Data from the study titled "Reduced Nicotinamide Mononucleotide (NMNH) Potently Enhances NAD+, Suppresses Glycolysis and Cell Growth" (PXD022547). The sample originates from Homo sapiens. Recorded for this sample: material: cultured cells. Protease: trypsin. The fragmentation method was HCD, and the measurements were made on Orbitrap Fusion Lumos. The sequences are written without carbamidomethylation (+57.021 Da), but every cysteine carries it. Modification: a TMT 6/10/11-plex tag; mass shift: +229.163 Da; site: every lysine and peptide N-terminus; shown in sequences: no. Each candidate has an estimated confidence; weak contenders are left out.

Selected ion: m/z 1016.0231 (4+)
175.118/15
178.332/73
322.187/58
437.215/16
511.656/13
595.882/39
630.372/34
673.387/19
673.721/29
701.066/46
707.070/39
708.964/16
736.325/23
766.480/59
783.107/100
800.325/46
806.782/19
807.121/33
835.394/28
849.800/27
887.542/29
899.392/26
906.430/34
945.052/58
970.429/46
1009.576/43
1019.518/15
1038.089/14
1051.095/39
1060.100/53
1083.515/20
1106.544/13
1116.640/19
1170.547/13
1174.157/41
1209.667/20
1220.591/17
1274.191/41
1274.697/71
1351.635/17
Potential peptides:
* KKMDLIDLEDETIDAEVMNSLAVTM[Oxidation]DDFR - 99%
Mods: oxidation on M25 | Chemical formula: C166[13C]12H293N38[15N]3O59S3 | Theoretical neutral mass: 4060.0663 Da | Intensity explained: 89% | From protein: Transitional endoplasmic reticulum ATPase (VCP, P55072) | Position in protein: 425-453
Fragment annotation: 175.118 [y1]; 322.187 [y2]; 437.215 [y3]; 595.882 [b4++]; 630.372 [b10+++]; 673.387 [b11+++]; 673.721 [b11+++ M+1]; 707.070 [b12+++]; 708.964 [b6++]; 736.325 [y6-CH4SO]; 766.480 [b7++]; 783.107 [b14+++]; 800.325 [y6]; 806.782 [b15+++]; 807.121 [b15+++ M+1]; 835.394 [y7-CH4SO]; 849.800 [b16+++]; 887.542 [b9++]; 899.392 [y7]; 906.430 [y8-CH4SO]; 945.052 [b10++]; 970.429 [y8]; 1009.576 [b11++]; 1019.518 [y9-CH4SO]; 1051.095 [b12-H2O++]; 1060.100 [b12++]; 1083.515 [y9]; 1106.544 [y10-CH4SO]; 1116.640 [b13++]; 1170.547 [y10]; 1174.157 [b14++]; 1209.667 [b15++]; 1220.591 [y11-CH4SO]; 1274.191 [b16++]; 1274.697 [b16++ M+1]; 1351.635 [y12-CH4SO]